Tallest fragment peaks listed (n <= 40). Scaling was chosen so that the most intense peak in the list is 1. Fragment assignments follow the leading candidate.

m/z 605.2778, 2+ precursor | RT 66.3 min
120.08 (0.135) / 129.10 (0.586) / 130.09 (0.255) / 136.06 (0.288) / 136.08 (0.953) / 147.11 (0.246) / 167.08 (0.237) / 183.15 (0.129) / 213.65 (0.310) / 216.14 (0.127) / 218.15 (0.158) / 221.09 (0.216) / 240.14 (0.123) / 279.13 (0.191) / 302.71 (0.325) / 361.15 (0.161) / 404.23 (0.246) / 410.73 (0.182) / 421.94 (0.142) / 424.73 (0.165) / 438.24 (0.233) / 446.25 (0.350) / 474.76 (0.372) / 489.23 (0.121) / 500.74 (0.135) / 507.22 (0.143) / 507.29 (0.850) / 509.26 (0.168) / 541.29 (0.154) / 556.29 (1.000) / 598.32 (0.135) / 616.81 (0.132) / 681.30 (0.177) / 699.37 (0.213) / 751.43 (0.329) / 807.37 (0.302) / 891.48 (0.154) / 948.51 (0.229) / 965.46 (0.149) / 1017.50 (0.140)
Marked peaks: 147.11 -> y1 +K | 218.15 -> y2 +A | 404.23 -> y3 +W | 541.29 -> y4 +H | 751.43 -> y6 +PL | 221.09 -> b2 +YG | 129.10 -> y1-H2O | 130.09 -> y1-NH3 | 410.73 -> y7-H3PO4²⁺ | 891.48 -> y8-H3PO4 | 446.25 -> y8-H3PO4²⁺ | 948.51 -> y9-H3PO4 | 474.76 -> y9-H3PO4²⁺ | 361.15 -> b4-H3PO4 | 965.46 -> b9-H3PO4 | 556.29 -> precursor-H3PO4²⁺ | 136.08 -> imm Y
Candidate: YGAS[Phospho]PLHWAK
How sure: 99%
Elemental formula: C54H77N14O16P | Calculated mass: 1208.5380 Da | Precursor mass error: +2.6 ppm | Matched intensity: 54% | Source protein: 85/88 kDa calcium-independent phospholipase A2 (PLA2G6, O60733) | Organism: Homo sapiens | Measured neutral mass: 1208.541 Da | Residues the ladder does not order: Y1-G2, A3-S4, P5-L6

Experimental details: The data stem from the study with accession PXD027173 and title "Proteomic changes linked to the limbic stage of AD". Organism of origin: Homo sapiens. Conditions of this sample: material: brain tissue, perirhinal cortex; clinical group: Alzheimer's disease (Braak stage III-IV); extract: Fe(III)-IMAC phosphopeptide enrichment. Protease for the digest: trypsin. Instrument: Q Exactive HF (fragmentation by HCD).